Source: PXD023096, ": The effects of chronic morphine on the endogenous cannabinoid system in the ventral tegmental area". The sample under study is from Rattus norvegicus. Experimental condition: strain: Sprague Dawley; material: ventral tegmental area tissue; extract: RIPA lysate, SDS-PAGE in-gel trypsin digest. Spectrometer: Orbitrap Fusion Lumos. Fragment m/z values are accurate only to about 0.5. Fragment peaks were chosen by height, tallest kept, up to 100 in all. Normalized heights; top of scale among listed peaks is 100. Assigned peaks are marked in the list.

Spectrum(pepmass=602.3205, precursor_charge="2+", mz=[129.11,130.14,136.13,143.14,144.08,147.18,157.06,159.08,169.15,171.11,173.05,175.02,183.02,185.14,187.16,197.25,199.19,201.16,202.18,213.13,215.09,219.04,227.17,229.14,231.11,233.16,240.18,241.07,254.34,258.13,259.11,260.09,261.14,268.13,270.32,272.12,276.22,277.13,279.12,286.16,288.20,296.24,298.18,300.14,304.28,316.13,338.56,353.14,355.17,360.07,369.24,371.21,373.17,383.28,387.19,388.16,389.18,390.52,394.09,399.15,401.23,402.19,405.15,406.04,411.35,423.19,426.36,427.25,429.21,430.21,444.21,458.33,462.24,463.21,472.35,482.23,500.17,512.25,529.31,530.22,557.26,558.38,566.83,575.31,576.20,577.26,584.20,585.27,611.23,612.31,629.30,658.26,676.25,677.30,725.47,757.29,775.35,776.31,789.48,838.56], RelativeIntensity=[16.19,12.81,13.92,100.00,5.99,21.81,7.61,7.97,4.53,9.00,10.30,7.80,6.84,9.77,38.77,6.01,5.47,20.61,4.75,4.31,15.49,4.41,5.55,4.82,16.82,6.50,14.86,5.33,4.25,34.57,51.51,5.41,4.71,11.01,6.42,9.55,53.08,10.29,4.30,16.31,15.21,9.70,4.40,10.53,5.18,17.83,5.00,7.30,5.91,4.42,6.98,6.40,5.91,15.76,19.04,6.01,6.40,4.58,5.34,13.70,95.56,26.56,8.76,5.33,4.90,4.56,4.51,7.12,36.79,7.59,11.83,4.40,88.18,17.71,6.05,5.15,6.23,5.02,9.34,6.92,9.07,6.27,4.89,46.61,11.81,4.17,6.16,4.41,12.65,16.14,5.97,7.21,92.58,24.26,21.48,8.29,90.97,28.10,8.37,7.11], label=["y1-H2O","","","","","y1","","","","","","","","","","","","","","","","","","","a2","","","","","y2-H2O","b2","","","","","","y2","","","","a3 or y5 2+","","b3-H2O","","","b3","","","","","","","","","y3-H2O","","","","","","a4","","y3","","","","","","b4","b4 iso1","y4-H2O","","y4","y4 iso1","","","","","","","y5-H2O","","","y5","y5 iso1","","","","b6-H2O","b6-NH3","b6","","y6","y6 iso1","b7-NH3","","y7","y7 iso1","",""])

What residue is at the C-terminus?
That is lysine (K).

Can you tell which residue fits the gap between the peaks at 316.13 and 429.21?
Spacing 113.08 -> leucine or isoleucine (L/I), residue mass 113.08.

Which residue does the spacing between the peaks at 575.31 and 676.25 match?
The two peaks differ by 100.94; this matches threonine (T), residue mass 101.05.

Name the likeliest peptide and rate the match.
[-17.0265]-QFGIVTIGEEK (almost certain)

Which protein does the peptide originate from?
Neuronal membrane glycoprotein M6-a (Gpm6a, Q812E9), residues 179 to 189.

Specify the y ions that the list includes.
y1, y2, y3, y4, y5, y6 and y7.

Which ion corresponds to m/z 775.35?
The identity of the m/z 775.35 peak is y7: the last 7 residues (VTIGEEK), charge 1+.

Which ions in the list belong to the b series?
b2, b3, b4 and b6.